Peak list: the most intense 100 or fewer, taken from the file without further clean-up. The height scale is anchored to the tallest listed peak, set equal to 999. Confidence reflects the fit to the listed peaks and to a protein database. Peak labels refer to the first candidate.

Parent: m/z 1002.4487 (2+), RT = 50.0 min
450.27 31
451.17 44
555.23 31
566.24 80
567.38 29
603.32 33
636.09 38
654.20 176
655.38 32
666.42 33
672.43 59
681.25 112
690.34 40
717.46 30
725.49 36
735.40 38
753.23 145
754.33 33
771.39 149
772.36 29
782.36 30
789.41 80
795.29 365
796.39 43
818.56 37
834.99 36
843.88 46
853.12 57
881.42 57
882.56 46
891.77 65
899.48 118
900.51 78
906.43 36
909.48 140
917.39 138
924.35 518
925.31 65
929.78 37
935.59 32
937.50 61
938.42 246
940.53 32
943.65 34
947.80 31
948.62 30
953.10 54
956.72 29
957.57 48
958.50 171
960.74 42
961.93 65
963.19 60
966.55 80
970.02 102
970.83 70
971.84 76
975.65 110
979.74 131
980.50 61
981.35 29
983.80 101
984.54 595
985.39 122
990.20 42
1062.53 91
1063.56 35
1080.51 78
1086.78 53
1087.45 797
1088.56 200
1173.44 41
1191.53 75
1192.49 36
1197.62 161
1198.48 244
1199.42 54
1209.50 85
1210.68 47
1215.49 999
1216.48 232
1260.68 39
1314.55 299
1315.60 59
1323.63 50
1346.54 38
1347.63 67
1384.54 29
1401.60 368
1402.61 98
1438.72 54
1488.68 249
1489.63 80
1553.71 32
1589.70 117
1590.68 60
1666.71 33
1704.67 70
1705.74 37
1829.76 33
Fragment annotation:
451.17: y3
566.24: y4
567.38: y4 13C
603.32: b6
672.43: b7-H2O
681.25: y5
690.34: b7
771.39: b8-H2O
772.36: b8-H2O 13C
789.41: b8
795.29: y6
796.39: y6 13C
899.48: b9-H2O
906.43: y7-H2O
909.48: y15++
917.39: b9
924.35: y7
925.31: y7 13C
1062.53: b10-H2O
1080.51: b10
1087.45: y8
1088.56: y8 13C
1191.53: b11-H2O
1198.48: y9-NH3
1199.42: y9-NH3 13C
1209.50: b11
1210.68: b11 13C
1215.49: y9
1216.48: y9 13C
1314.55: y10
1315.60: y10 13C
1323.63: b12
1384.54: y11-NH3
1401.60: y11
1402.61: y11 13C
1438.72: b13
1488.68: y12
1489.63: y12 13C
1553.71: b14
1589.70: y13
1590.68: y13 13C
1666.71: b15
1704.67: y14
1705.74: y14 13C
1829.76: b16
Peptide call: VSIDTSSVQYENDDLM[Dioxidation]R
Probability correct: 0.90
Alternatives: none
Modified residues: dioxidation on M16 | Molecular formula: C81H130N22O35S | Calculated mass: 2002.8790 Da | Precursor mass error: +1.9 ppm | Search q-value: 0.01 | Source protein: Formate acetyltransferase (plfB, Q189V5) | Position in protein: 379-395 | Species: Clostridioides difficile

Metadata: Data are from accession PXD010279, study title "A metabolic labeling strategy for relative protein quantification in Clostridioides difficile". Taxonomy: Clostridioides difficile 630. Experimental condition: strain: 630Δerm; material: cells; extract: cytosolic protein fraction; medium: brain heart infusion (BHI) complex medium; time: early stationary phase; internal standard: 15N-labelled cells grown on 15N-CDCM. Proteins were proteolysed with trypsin. MS instrument: LTQ Orbitrap Velos | fragmentation: CID. The fragment scans are low resolution (about ±0.5 m/z).